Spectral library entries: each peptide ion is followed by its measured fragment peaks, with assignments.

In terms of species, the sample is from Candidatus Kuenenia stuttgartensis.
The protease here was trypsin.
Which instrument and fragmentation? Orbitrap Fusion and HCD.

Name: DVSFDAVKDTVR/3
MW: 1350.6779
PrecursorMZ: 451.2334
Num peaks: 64
120.08 31 immonium F
127.09 9
129.10 12
136.08 6
142.09 11
143.12 6 internal AV-CO
147.11 3
157.10 2
157.13 15
159.08 2 internal DA-CO
162.09 2
169.10 7
170.08 2
171.11 2 internal AV
173.47 2
175.12 9 y1
185.13 3
187.07 2 internal DA
187.11 100 a2
187.15 8
197.13 7
207.11 44 internal SF-CO
215.10 8 b2
215.14 9
221.09 21
221.13 4
231.11 2
231.17 8
235.11 12 internal SF
237.12 40 y4-NH3^2+
249.12 6
260.20 4
263.10 6 internal FD
275.14 4
309.68 4 y5^2+
320.16 9
330.17 2
334.14 4 internal FDA
338.17 3
344.20 7
350.14 22 internal SFD
359.22 3 y6^2+
375.24 15 y3
394.74 8 y7^2+
403.16 2
421.17 9 internal SFDA
433.25 3
459.21 6
490.26 21 y4
502.33 3
525.79 8 y9^2+
560.30 2 y10-H2O^2+
569.30 25 y10^2+
601.33 2 y5-NH3
617.35 2
618.36 40 y5
619.32 2
717.43 20 y6
718.40 17
788.47 19 y7
789.43 2
885.48 2 y8-H2O
886.47 2 y8-NH3
903.49 34 y8
Confidence in the match: 99%